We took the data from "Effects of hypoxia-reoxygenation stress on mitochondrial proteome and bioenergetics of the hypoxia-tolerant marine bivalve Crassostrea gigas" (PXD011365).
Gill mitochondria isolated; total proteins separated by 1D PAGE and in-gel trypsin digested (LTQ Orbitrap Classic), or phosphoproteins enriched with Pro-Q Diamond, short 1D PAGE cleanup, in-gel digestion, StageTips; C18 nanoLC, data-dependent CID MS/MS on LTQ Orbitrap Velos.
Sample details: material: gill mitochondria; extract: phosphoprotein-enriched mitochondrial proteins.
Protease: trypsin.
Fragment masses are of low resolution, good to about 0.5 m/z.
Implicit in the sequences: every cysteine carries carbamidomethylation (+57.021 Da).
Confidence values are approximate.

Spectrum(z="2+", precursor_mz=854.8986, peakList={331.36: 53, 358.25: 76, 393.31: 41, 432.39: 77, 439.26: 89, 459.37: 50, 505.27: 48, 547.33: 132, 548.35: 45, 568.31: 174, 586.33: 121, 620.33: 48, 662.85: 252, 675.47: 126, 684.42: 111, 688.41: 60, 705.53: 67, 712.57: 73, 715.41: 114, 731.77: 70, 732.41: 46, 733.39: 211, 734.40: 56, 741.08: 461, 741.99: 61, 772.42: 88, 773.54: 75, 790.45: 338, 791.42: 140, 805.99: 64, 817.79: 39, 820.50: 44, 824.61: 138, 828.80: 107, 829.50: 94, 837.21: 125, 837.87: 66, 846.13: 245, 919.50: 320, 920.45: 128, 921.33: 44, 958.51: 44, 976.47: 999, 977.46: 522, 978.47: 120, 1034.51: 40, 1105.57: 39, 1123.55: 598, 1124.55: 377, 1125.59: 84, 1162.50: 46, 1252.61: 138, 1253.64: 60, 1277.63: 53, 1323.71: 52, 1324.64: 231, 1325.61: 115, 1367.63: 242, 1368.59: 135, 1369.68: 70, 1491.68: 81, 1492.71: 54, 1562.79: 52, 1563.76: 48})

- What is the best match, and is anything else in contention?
  EVLDEFGEDQDTLAK
P(correct): 99%

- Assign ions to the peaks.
  331.36 -> y3 +LAK, 432.39 -> y4 +T, 547.33 -> y5 +D, 675.47 -> y6 +Q, 919.50 -> y8 +ED, 976.47 -> y9 +G, 1123.55 -> y10 +F, 1252.61 -> y11 +E, 1367.63 -> y12 +D, 684.42 -> y12(2+), 741.08 -> y13(2+) +L, 586.33 -> b5, 733.39 -> b6 +F, 1034.51 -> b9 +GED, 1162.50 -> b10 +Q, 1277.63 -> b11 +D, 1491.68 -> b13 +TL, 958.51 -> y9-18, 1105.57 -> y10-18, 439.26 -> b4-18, 568.31 -> b5-18, 715.41 -> b6-18, 705.53 -> a6, 772.42 -> b7-18 or y7-18, 790.45 -> y7 or b7, 846.13 -> prec-18(2+), 548.35 -> y5 13C, 734.40 -> b6 13C, 920.45 -> y8 13C, 977.46 -> y9 13C, 1124.55 -> y10 13C, 1253.64 -> y11 13C, 1368.59 -> y12 13C, 1492.71 -> b13 13C

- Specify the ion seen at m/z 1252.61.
  You are looking at y11 at m/z 1252.61, which corresponds to the last 11 residues (EFGEDQDTLAK), charge 1+.